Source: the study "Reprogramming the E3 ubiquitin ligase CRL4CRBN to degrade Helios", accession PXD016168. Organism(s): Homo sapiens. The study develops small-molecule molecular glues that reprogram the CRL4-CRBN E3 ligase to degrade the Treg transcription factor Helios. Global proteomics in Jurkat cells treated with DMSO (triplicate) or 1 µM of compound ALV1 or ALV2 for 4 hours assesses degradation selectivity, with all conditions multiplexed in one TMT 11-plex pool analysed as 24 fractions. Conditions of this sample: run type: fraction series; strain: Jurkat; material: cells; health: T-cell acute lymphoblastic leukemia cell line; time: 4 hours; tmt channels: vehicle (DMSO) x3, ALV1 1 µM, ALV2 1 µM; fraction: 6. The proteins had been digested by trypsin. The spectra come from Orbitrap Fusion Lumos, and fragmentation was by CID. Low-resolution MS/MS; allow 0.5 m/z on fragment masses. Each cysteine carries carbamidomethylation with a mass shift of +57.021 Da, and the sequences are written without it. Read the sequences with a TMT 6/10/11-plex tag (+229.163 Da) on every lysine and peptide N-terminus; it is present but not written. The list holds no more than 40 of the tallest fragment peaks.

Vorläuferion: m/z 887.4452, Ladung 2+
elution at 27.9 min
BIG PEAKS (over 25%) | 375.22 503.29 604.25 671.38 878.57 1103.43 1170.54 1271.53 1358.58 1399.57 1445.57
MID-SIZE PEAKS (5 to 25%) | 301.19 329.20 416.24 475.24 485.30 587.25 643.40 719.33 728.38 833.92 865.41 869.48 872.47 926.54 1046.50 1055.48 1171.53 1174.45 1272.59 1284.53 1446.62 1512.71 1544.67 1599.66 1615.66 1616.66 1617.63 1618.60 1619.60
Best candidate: VSSPAGPTEDNDLSR - confident, 99%
Modified residues: only the fixed ones
Precursor error: +0.8 ppm
Matched intensity: 87%
Backbone bonds with an ion: 13 of 14
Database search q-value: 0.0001
From protein: Partner and localizer of BRCA2 (PALB2, Q86YC2)
Organism: Homo sapiens
Peak assignments:
- 301.19: a1
- 329.20: b1
- 375.22: y3
- 416.24: b2
- 475.24: a3
- 485.30: b3-H2O
- 503.29: b3
- 587.25: y5-NH3
- 604.25: y5
- 643.40: a5
- 671.38: b5
- 719.33: y6
- 728.38: b6
- 878.57: parent-H2O²⁺
- 926.54: b8
- 1046.50: y9
- 1055.48: b9
- 1103.43: y10
- 1170.54: b10
- 1171.53: b10 M+1
- 1174.45: y11
- 1271.53: y12
- 1272.59: y12 M+1
- 1284.53: b11
- 1358.58: y13
- 1399.57: b12
- 1445.57: y14
- 1446.62: y14 M+1
- 1512.71: b13
- 1599.66: b14